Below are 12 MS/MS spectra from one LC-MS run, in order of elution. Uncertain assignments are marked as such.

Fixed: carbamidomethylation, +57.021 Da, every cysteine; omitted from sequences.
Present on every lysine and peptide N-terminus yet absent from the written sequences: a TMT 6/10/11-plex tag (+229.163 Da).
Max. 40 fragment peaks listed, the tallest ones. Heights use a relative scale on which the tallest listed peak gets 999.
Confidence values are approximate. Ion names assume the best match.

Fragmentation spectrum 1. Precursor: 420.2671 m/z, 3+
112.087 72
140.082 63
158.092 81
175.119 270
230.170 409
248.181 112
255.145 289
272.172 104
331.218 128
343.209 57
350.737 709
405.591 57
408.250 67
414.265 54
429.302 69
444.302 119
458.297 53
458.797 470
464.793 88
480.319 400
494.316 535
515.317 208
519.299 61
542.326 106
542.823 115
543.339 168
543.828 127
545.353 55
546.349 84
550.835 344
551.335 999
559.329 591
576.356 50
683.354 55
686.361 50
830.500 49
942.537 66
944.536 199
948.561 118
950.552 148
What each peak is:
| m/z | ion |
|---|---|
| 175.119 | y1 |
| 272.172 | y2 |
| 343.209 | y3 |
| 350.737 | y4^2 |
| 408.250 | y5^2 |
| 464.793 | y6^2 |
| 331.218 | b1 |
| 444.302 | b2 |
| 559.329 | b3 |
| 458.797 | b4^2 |
| 494.316 | b5^2 |
| 158.092 | y1-NH3 |
| 255.145 | y2-NH3 |
| 414.265 | precursor-H2O^3 |
| 429.302 | internal KA |
| 112.087 | Imm-R-NH3 |
| 230.170 | whole tag |
Proposed sequence: TIDKAPR (good, 95%)
Mass error: -1.3 ppm
Bond coverage: 6 of 6
Protein: 2-isopropylmalate synthase (CTHT_0012270, G0S142)

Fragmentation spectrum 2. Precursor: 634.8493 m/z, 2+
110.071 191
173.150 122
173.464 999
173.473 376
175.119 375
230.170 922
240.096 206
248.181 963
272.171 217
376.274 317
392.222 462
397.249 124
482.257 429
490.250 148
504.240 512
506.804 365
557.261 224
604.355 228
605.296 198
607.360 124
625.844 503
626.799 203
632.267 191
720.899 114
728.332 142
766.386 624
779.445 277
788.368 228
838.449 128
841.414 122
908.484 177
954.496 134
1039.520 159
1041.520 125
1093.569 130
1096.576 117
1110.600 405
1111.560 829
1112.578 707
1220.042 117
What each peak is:
| m/z | ion |
|---|---|
| 376.274 | y1 |
| 779.445 | y5 |
| 908.484 | y6 |
| 490.250 | b2 |
| 625.844 | precursor-H2O^2 |
| 230.170 | whole tag |
Proposed sequence: MESQSTK (tentative, 45%) / another sequence or form (tentative, 55%)

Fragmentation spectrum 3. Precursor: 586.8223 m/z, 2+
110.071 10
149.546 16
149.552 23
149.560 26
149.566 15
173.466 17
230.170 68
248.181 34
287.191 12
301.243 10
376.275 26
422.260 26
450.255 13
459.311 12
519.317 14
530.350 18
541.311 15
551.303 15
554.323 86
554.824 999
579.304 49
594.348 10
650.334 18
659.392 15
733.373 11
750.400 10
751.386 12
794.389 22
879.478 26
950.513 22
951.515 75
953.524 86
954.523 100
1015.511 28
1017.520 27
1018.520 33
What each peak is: -
Proposed sequence: unidentified

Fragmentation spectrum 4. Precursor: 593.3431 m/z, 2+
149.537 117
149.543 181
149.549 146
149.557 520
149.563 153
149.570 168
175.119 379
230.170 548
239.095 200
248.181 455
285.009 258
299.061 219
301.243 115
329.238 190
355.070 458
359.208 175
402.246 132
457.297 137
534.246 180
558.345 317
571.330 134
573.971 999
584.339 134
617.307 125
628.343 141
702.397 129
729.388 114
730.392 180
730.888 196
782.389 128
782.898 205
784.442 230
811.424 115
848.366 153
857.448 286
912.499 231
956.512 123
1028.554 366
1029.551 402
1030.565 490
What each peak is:
| m/z | ion |
|---|---|
| 175.119 | y1 |
| 402.246 | y3 |
| 628.343 | y5 |
| 729.388 | y6 |
| 857.448 | y7 |
| 329.238 | b1 |
| 457.297 | b2 |
| 558.345 | b3 |
| 784.442 | b5 |
| 912.499 | b6 |
| 301.243 | a1 |
| 584.339 | precursor-H2O^2 |
| 230.170 | whole tag |
Proposed sequence: VQTPEQVR (good, 90%)
Mass error: +0.0 ppm
Bond coverage: 6 of 7
Protein: Putative myosin type-2 heavy chain protein (CTHT_0014930, G0S1V2)

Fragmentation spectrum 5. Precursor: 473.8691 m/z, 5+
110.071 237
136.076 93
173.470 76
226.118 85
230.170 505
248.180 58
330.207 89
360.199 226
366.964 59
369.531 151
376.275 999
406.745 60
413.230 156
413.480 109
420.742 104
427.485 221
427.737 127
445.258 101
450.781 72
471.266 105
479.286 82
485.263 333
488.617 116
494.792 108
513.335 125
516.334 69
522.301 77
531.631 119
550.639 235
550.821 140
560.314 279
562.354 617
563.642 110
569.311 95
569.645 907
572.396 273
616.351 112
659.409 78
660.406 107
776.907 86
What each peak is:
| m/z | ion |
|---|---|
| 376.275 | y1 |
| 562.354 | y2 |
| 659.409 | y3 |
| 330.207 | y3^2 |
| 420.742 | b5^2 |
| 485.263 | b6^2 |
| 369.531 | b7^3 |
| 488.617 | b8^3 |
| 531.631 | b9^3 |
| 550.639 | b10^3 |
| 569.645 | b11^3 |
| 110.071 | Imm-H |
| 230.170 | whole tag |
Proposed sequence: DRPIEEHKEGGPWK (good, 90%)
Mass error: -2.8 ppm
Bond coverage: 9 of 13
Protein: Ribokinase (CTHT_0030580, G0S3T6)

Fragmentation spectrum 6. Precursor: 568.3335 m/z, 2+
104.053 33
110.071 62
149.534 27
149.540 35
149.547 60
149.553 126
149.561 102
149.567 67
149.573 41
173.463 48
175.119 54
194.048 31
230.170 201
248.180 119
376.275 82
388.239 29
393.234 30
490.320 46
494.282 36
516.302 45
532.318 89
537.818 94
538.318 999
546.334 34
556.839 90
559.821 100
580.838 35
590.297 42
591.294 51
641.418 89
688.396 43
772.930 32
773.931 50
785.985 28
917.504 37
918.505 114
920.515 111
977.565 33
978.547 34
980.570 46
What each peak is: -
Proposed sequence: not identified

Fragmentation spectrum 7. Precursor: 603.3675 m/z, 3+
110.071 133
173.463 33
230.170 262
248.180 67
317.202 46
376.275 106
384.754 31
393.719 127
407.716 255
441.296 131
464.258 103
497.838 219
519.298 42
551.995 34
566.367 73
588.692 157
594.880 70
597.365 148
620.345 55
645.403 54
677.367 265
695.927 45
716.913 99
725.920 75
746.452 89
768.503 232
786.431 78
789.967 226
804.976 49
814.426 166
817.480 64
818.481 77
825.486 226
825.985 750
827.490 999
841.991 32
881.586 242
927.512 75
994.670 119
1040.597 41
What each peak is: -
Proposed sequence: unidentified

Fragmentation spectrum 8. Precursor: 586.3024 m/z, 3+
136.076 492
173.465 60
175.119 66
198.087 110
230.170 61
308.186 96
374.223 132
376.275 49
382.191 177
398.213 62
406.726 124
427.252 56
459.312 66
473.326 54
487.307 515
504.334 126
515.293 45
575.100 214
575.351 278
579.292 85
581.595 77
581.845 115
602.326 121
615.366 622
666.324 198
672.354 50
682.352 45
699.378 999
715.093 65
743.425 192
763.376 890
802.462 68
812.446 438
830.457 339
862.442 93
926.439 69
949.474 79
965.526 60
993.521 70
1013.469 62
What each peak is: -
Proposed sequence: not identified

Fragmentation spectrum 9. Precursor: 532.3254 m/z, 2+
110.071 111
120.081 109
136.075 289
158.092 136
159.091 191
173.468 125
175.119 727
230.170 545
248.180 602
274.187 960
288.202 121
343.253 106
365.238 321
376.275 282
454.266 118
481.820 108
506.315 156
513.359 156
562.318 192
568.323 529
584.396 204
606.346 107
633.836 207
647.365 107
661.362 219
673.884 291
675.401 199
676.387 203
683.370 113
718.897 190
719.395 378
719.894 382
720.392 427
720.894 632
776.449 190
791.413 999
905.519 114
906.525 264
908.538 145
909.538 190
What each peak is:
| m/z | ion |
|---|---|
| 175.119 | y1 |
| 288.202 | y2 |
| 562.318 | b3 |
| 675.401 | b4 |
| 776.449 | b5 |
| 158.092 | y1-NH3 |
| 120.081 | Imm-F |
| 230.170 | whole tag |
Proposed sequence: NAFITLR (fair, 65%) / another sequence or form (speculative, 35%)

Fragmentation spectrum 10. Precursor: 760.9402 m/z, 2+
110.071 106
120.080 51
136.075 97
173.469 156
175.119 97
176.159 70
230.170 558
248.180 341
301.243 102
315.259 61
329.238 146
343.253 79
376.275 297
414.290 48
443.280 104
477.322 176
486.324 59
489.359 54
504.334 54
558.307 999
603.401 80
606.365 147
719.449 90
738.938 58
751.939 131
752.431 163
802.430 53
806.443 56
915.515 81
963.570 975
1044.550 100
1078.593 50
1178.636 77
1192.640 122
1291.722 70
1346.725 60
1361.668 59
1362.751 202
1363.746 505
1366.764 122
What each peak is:
| m/z | ion |
|---|---|
| 175.119 | y1 |
| 1178.636 | y12 |
| 343.253 | b1 |
| 414.290 | b2 |
| 315.259 | a1 |
| 751.939 | precursor-H2O^2 |
| 752.431 | precursor-NH3^2 |
| 230.170 | whole tag |
Proposed sequence: LATTLTSSASALR (speculative, 25%) / another sequence or form (fair, 75%)

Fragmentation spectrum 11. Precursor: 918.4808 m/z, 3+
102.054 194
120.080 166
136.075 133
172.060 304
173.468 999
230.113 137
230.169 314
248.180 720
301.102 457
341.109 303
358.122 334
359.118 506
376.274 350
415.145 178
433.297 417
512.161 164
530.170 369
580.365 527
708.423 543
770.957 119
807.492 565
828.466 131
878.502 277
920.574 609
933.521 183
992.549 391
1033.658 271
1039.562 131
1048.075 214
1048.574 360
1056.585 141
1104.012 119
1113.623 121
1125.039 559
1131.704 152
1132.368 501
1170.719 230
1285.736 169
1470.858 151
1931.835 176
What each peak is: -
Proposed sequence: unassigned

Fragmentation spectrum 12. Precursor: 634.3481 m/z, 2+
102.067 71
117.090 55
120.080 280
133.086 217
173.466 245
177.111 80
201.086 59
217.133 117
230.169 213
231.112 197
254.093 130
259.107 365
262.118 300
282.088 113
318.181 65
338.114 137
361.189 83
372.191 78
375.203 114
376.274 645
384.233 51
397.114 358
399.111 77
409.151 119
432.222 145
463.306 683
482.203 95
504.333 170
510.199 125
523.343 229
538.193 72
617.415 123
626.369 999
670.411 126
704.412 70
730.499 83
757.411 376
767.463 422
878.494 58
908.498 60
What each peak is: -
Proposed sequence: no reliable match

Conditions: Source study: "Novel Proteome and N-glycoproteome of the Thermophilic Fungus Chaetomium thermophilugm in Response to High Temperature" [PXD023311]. Sample origin: Thermochaetoides thermophila. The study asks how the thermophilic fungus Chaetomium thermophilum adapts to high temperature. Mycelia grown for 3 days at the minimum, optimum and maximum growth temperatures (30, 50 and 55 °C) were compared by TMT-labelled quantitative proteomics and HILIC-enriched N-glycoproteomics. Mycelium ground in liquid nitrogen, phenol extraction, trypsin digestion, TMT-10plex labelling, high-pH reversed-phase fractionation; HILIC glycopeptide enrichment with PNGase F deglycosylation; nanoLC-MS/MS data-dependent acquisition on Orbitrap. The sample: strain: CGMCC 3.17990; material: mycelium; medium: CCM medium; time: 3 days growth; temperature: 30, 50 and 55 °C mixed in one TMT set; fraction: 15. Peptides were produced with trypsin as the protease. Instrument and fragmentation method: Q Exactive Plus, HCD.